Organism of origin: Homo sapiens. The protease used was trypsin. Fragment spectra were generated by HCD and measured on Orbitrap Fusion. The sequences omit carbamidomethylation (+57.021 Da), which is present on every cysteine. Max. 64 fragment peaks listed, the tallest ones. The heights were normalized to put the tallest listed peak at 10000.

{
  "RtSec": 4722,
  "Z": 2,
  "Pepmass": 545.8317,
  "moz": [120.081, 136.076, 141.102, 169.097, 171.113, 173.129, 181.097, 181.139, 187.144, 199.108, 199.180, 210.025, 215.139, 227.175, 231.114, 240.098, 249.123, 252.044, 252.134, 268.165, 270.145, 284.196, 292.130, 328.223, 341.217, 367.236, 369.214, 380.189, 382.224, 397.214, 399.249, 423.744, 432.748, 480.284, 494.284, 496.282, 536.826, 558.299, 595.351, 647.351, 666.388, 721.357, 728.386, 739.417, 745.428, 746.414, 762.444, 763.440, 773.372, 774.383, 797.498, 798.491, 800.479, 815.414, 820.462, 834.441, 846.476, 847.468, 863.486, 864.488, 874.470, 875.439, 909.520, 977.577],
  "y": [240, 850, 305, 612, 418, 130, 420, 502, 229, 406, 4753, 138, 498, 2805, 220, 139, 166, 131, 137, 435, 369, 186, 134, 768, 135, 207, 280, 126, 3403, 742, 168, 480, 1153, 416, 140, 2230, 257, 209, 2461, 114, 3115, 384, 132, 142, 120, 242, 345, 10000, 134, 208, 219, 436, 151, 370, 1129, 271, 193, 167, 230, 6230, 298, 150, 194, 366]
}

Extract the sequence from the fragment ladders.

Precursor m/z = 545.8317, charge = 2+, neutral mass = 1089.649 Da.

Series: y; read from: C-terminus; start: water plus a proton (19.018):
y1 181.139: +162.121 = R(+6.02)
y3 397.214: +216.075 = perhaps D + T, or E + S (order unknown)
y4 496.282: +99.068 = V
y5 595.351: +99.069 = V
y6 666.388: +71.037 = A
y7 763.440: +97.052 = P
y8 864.488: +101.048 = T
y9 977.577: +113.089 = L/I
Delta mass, final y ion to intact peptide (MH+): 113.08 = L/I

The b series is read from the N-terminus and starts from a proton (1.007):
b2 227.175: +226.168 = a mass that would fit L/I + L/I
b3 328.223: +101.048 = T

Sequence with mass gaps: LLTPAVV[216.075 Da]R[Label:13C(6)]. L = Leu or Ile.

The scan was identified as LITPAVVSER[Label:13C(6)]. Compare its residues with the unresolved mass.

216.075 Da is SE, whose residues add up to 216.075.
Total: 1089.649 Da calculated, 1089.649 Da from the precursor.

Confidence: 99%
Peak assignments: {"181.139": "y1+", "397.214": "y3+", "496.282": "y4+", "595.351": "y5+", "666.388": "y6+", "763.440": "y7+", "382.224": "y7++", "864.488": "y8+", "432.748": "y8++", "977.577": "y9+", "227.175": "b2+", "328.223": "b3+", "380.189": "y3-NH3+", "745.428": "y7-H2O+", "746.414": "y7-NH3+", "846.476": "y8-H2O+", "847.468": "y8-NH3+", "423.744": "y8-H2O++", "480.284": "y9-H2O++", "199.180": "a2+", "536.826": "parent-H2O++", "141.102": "internal PA-CO", "169.097": "internal PA", "171.113": "internal AV", "181.097": "internal TP-H2O", "187.144": "internal IT-CO", "199.108": "internal TP", "215.139": "internal IT", "252.134": "internal TPA-H2O", "268.165": "internal PAV", "270.145": "internal TPA", "367.236": "internal PAVV", "369.214": "internal TPAV"}